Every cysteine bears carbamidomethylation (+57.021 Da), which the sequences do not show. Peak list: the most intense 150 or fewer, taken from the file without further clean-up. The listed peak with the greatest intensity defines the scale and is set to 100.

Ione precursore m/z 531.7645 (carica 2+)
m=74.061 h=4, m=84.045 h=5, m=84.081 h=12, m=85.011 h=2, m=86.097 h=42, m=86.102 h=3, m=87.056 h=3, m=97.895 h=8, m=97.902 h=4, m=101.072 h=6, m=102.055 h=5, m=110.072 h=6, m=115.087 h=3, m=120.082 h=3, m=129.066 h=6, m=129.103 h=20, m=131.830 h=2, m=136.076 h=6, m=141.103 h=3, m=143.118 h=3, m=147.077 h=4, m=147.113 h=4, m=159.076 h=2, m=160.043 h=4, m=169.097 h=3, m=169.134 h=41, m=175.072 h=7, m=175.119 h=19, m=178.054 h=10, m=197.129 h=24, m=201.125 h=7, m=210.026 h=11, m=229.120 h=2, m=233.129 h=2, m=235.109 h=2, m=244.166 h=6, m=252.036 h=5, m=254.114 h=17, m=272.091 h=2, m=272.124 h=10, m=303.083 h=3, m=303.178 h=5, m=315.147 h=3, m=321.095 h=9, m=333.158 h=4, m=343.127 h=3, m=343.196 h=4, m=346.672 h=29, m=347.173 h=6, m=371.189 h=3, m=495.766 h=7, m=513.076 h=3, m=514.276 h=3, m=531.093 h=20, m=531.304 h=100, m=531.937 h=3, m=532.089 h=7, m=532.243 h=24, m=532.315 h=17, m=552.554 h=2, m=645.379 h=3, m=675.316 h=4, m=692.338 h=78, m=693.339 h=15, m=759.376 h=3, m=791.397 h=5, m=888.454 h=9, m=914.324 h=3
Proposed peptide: SSPVPYEGAR, confident, 99%
Elemental formula: C46H71N13O16
Precursor mass error: +0.3 ppm
Matched intensity: 33%
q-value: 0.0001
Observed mass: 1061.514 Da
Order not fixed by the main ion series: P5-E7, G8-A9
Labelled peaks: 84.045 -> immonium E-H2O, 102.055 -> immonium E, 136.076 -> immonium Y, 147.077 -> a2+, 175.072 -> b2+, 175.119 -> y1+, 254.114 -> b3-H2O+, 272.124 -> b3+, 303.178 -> y3+, 343.196 -> a4+, 346.672 -> y6++, 347.173 -> y6++ M+1, 371.189 -> b4+, 675.316 -> y6-NH3+, 692.338 -> y6+, 693.339 -> y6+ M+1, 791.397 -> y7+, 888.454 -> y8+

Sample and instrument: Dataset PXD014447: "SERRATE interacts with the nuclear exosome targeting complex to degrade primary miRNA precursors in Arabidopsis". Species: Arabidopsis thaliana. Digestion enzyme: trypsin. Mass spectrometer: Q Exactive.